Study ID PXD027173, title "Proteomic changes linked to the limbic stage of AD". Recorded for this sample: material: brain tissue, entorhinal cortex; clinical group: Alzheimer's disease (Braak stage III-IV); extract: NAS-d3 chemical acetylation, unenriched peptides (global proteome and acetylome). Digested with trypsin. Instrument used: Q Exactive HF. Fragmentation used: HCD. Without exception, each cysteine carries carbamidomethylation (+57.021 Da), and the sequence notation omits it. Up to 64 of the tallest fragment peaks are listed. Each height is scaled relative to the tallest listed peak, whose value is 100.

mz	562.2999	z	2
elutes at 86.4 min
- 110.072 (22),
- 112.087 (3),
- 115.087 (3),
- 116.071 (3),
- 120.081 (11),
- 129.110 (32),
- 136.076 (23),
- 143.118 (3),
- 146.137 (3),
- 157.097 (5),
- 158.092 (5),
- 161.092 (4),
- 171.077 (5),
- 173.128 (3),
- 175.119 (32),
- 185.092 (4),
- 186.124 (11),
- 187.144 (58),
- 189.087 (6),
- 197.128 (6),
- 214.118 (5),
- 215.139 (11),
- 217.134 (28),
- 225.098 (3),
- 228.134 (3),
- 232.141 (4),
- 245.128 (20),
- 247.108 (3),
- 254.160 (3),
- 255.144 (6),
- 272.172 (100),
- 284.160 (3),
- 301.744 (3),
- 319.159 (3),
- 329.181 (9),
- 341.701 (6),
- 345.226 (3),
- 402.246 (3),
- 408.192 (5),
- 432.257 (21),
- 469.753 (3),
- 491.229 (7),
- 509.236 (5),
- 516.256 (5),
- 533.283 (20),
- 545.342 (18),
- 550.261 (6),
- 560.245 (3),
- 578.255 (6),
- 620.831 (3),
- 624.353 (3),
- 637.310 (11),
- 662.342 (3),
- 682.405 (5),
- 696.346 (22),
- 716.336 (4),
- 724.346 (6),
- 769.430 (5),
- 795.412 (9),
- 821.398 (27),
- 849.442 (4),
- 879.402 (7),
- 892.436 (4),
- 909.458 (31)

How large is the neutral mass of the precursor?
It is 1122.585 Da, since (m/z − 1.00728) × 2 gives that value.

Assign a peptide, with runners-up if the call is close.
TINVYPNFR
Match probability: 99%

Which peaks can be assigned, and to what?
y1	175.119
y4	533.283
y5	696.346
y6	795.412
y7	909.458
b2	215.139
b3	329.181
y1-NH3	158.092
y4-NH3	516.256
y7-NH3	892.436
b2-H2O	197.128
a2	187.144
immonium R-NH3	112.087
immonium F	120.081
immonium Y	136.076